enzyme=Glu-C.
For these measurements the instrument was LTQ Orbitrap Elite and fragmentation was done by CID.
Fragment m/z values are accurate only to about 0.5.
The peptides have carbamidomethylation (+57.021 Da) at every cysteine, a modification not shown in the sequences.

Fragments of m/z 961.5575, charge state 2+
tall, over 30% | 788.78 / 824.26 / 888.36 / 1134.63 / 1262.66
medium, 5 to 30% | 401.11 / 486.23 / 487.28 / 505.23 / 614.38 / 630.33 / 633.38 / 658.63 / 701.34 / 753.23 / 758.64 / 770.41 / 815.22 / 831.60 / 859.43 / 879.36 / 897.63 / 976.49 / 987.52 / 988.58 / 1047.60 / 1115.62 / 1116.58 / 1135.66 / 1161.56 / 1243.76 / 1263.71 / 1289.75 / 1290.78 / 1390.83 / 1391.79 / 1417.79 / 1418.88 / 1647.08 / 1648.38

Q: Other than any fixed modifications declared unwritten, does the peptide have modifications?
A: No, nothing to report.

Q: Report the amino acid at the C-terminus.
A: It is glutamate (E).

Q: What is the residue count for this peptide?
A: Length: 18 residues.

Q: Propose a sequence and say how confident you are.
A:
#1 LFASLKKSASQKKSAAKE [near certain]

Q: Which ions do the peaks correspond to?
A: y5 = 505.23, y6 = 633.38, b14^2 = 753.23, b7-18 = 770.41, b15^2 = 788.78, b16^2 = 824.26, y16^2 = 831.60, b17^2 = 888.36, y9 = 976.49, y10 = 1047.60, y11 = 1134.63, y11+i = 1135.66, b11 = 1161.56, y12 = 1262.66, y12+i = 1263.71, b12 = 1289.75, b12+i = 1290.78, y13 = 1390.83, y13+i = 1391.79, b13 = 1417.79, b13+i = 1418.88, b16 = 1647.08

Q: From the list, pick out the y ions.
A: y5, y6, y9, y10, y11, y12, y13 and y16.

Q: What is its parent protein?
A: Ribosome-associated protein oga1 (oga1, O42914), residues 212 to 229.